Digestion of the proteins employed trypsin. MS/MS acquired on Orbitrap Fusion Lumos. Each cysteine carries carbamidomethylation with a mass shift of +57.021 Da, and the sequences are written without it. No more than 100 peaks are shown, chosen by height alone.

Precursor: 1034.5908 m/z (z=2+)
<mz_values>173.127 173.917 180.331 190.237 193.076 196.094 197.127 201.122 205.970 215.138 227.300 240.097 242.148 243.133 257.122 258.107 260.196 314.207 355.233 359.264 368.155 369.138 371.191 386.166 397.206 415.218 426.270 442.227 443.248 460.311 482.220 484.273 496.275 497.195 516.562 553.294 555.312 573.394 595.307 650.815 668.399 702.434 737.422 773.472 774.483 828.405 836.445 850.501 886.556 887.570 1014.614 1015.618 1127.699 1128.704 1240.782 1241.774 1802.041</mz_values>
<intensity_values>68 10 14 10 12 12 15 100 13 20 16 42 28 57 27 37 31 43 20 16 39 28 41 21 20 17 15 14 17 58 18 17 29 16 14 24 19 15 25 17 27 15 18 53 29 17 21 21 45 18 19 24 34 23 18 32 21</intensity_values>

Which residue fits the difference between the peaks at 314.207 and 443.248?
The match is glutamate (E): gap 129.041, residue mass 129.043.

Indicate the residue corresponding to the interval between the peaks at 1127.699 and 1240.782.
Gap 113.083: leucine or isoleucine (L/I), residue mass 113.084.

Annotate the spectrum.
260.196 = y2, 359.264 = y3, 460.311 = y4, 573.394 = y5, 702.434 = y6, 773.472 = y7, 886.556 = y8, 1014.614 = y9, 1127.699 = y10, 1240.782 = y11, 201.122 = b2, 314.207 = b3, 443.248 = b4, 828.405 = b7, 553.294 = b5-H2O, 173.127 = a2, 197.127 = int(IT-H2O), 215.138 = int(IT), 240.097 = int(EQ-H2O), 242.148 = int(LQ), 243.133 = int(LE), 257.122 = int(QQ), 258.107 = int(EQ), 355.233 = int(ILQ), 368.155 = int(EQQ-H2O), 371.191 = int(LEQ), 386.166 = int(EQQ), 415.218 = int(AEIT), 426.270 = int(LQIA), 442.227 = int(QIAE), 484.273 = int(ILEQ), 1015.618 = y9 isotope, 1128.704 = y10 isotope

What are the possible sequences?
SILEQQEILQIAEITVLK
How sure: very strong

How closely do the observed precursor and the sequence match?
Theoretical m/z = 1034.5986, thus error = -7.6 ppm.

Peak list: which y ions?
y2, y3, y4, y5, y6, y7, y8, y9, y10 and y11.